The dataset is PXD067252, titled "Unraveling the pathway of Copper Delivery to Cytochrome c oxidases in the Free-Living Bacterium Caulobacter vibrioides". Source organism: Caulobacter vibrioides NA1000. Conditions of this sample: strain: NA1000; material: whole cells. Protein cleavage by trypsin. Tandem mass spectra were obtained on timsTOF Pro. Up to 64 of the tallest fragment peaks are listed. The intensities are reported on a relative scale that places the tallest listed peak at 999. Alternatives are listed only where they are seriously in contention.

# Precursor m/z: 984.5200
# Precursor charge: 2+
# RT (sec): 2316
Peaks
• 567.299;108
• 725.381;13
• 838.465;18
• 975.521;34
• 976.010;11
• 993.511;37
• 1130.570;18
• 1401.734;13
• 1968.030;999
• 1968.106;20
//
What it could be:
1) PASLDQLLHPTIDPSAHR, tentative
Precursor neutral mass: 1967.025 Da
Interpreted peaks:
567.299	y5
725.381	b7
838.465	b8
975.521	b9
976.010	parent-17^2+
993.511	y9
1130.570	y10
1401.734	b13
1968.030	parent